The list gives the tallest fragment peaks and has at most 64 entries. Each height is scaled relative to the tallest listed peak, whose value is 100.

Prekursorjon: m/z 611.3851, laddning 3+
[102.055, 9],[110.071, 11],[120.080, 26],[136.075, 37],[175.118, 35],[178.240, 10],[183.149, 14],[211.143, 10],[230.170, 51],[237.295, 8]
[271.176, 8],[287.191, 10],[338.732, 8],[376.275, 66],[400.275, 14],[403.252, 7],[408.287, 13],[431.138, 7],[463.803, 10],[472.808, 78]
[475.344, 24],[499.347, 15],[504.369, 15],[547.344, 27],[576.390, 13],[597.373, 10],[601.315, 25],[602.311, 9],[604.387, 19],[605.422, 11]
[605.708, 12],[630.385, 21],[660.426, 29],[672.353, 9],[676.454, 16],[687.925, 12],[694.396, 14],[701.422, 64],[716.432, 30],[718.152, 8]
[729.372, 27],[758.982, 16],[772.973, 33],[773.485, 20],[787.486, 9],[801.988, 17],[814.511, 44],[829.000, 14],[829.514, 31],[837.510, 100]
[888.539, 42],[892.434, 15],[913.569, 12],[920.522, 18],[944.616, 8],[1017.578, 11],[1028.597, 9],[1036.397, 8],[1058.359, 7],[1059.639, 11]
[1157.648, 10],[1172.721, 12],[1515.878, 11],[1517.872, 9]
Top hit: [+229.1629]-GLFIIDEK[+229.1629]GILR - 99%
Calculated mass: 1831.1337 Da | Precursor mass error: -0.1 ppm | Explained intensity: 41% | Bonds covered: 11 of 11 | Observed mass: 1831.133 Da
Explained peaks: 102.055 imm(E); 120.080 imm(F); 175.118 y1+; 230.170 whole tag; 271.176 y2-NH3+; 287.191 b1+; 400.275 b2+; 408.287 y5++; 463.803 y6-H2O++; 472.808 y6++; 547.344 b3+; 605.708 prec-NH3+++; 660.426 b4+; 687.925 b8++; 716.432 b9++; 772.973 b10++; 773.485 y11++; 829.514 b11++; 888.539 b6+; 944.616 y6+; 1017.578 b7+; 1059.639 y7+; 1172.721 y8+

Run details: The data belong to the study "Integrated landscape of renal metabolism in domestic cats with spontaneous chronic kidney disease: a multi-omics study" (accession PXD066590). Sample origin: Felis catus. For digestion, trypsin was used. Measurements were performed with Orbitrap Fusion Lumos as the instrument.